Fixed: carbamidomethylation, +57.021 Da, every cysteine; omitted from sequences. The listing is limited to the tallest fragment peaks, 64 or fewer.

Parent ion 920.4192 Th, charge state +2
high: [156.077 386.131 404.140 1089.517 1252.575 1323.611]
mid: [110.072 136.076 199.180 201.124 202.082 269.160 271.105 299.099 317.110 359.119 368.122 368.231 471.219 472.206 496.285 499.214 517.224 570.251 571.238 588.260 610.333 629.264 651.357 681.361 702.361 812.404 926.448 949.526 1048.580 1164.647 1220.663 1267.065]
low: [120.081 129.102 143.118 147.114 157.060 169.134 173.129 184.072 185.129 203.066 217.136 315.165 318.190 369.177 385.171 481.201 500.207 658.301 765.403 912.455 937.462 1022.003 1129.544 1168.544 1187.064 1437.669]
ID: DSNSLAYYNMANGAVIH - very high, 99%
PTMs: none
Molecular formula: C79H118N22O27S
Mass error: -1.0 ppm
Matched intensity: 66%
Bonds covered: 14 of 16
Protein: Splicing factor 3A subunit 1 (SF3A1, Q15459)
Protein's organism: Homo sapiens
Precursor neutral mass: 1838.824 Da
Residues the ladder does not order: D1-S2, G13-A14
Ions assigned:
- immonium H, 110.072
- immonium Y, 136.076
- y1+, 156.077
- int SL-CO, 173.129
- int SN-H2O, 184.072
- int LA, 185.129
- int SL, 201.124
- int SN, 202.082
- b2+, 203.066
- y2+, 269.160
- b3-H2O+, 299.099
- int NSL, 315.165
- b3+, 317.110
- y3+, 368.231
- b4-H2O+, 386.131
- b4+, 404.140
- y5+, 496.285
- b5-H2O+, 499.214
- b5+, 517.224
- b6-H2O+, 570.251
- b6-NH3+, 571.238
- b6+, 588.260
- y6+, 610.333
- y7+, 681.361
- y8+, 812.404
- y9+, 926.448
- y10+, 1089.517
- y11+, 1252.575
- y12+, 1323.611

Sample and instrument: The sample is from Homo sapiens. Conditions of this sample: material: formalin-fixed paraffin-embedded tumor tissue; clinical group: diffuse large B-cell lymphoma; mixed: patient tumor and super-SILAC cell line standard; extract: tryptic peptides, strong anion exchange fractionation. Fragmentation | HCD.